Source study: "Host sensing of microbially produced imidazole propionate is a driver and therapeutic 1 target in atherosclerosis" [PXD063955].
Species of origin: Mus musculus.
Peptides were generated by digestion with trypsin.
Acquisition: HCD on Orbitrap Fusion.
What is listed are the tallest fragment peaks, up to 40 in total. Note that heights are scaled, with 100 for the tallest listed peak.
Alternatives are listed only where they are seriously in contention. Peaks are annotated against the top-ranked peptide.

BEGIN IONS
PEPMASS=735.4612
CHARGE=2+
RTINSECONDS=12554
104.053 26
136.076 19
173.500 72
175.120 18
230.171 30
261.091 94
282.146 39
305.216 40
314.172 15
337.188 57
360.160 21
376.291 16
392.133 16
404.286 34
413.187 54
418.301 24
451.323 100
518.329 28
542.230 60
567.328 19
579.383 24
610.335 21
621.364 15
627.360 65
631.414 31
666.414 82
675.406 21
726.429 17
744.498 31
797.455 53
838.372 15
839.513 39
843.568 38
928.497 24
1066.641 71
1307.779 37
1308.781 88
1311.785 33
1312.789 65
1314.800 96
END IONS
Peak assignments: {"1066.64": "y11", "627.36": "y7", "305.22": "intact tag", "839.51": "y9", "843.57": "b5", "404.29": "b1", "631.41": "b3", "744.50": "b4", "518.33": "b2", "610.34": "y7-NH3", "175.12": "y1", "726.43": "y8", "376.29": "a1"}
Potential peptides: {"[TMTpro]-VNILVPGAGLGR": "99%"}
Mods: a TMTpro tag on the N-terminus | Theoretical neutral mass: 1468.9050 Da | Precursor mass error: +1.9 ppm | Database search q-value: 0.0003 | Protein's organism: Mus musculus | Neutral mass: 1468.908 Da | Stretches of unproven order: P6-G11